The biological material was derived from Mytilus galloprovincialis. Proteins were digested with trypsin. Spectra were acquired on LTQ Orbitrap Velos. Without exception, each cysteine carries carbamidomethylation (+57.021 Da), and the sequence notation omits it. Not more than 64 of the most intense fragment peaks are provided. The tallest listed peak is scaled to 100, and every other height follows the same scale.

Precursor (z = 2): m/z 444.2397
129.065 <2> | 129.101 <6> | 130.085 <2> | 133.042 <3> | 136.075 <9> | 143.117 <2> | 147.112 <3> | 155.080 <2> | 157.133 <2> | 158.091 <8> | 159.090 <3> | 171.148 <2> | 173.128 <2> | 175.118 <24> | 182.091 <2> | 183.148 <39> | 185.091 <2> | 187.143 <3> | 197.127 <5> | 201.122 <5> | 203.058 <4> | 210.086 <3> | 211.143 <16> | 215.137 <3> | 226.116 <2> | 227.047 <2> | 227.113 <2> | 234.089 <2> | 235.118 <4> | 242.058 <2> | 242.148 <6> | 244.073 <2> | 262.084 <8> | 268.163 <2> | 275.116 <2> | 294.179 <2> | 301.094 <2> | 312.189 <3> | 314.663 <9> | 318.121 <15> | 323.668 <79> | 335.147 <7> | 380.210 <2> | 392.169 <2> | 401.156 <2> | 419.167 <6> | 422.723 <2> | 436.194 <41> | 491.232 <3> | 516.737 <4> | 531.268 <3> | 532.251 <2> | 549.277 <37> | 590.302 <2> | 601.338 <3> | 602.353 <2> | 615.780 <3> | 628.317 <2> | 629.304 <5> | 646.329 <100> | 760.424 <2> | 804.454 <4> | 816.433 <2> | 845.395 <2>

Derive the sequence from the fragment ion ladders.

Precursor: m/z 444.2397; charge: 2+; neutral mass: 886.465 Da.

y ladder, starting at 19.018 for water plus a proton, read from the C-terminus:
y1 175.118: +156.100 = R
y2 335.147: +160.029 = C(+57.02)
y3 436.194: +101.047 = T
y4 549.277: +113.083 = L/I
y5 646.329: +97.052 = P
y7 816.433: +170.104 = a gap that may be A + V, or G + L/I (this step gives no order)
Whole peptide (MH+) minus the last y ion: 71.04 = A

b series (read from the N-terminus; start 1.007, a proton):
b? 129.065: +128.058 = a gap that may be Q, or A + G (this step gives no order)
b? 242.148: +113.083 = L/I

Given the precursor mass, the b ion at 129.065 and the y ion at 816.433 break bonds that are 57.02 apart: G

AGLPLTCR, calculated mass 886.469 Da, is the peptide that was matched. The ladders do not distinguish L from I.

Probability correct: 99%
Ions assigned: 129.065 -> b2, 133.042 -> immonium C(cam), 158.091 -> y1-NH3, 175.118 -> y1, 183.148 -> int LP-CO, 187.143 -> int LT-CO, 197.127 -> int LT-H2O, 211.143 -> int LP, 215.137 -> int LT, 234.089 -> int TC-CO, 242.148 -> b3, 244.073 -> int TC-H2O, 262.084 -> int TC, 268.163 -> int GLP, 294.179 -> int PLT-H2O, 312.189 -> int PLT, 314.663 -> y5-H2O^2, 318.121 -> y2-NH3, 323.668 -> y5^2, 335.147 -> y2, 380.210 -> y6^2, 419.167 -> y3-NH3, 436.194 -> y3, 531.268 -> y4-H2O, 532.251 -> y4-NH3, 549.277 -> y4, 628.317 -> y5-H2O, 629.304 -> y5-NH3, 646.329 -> y5, 816.433 -> y7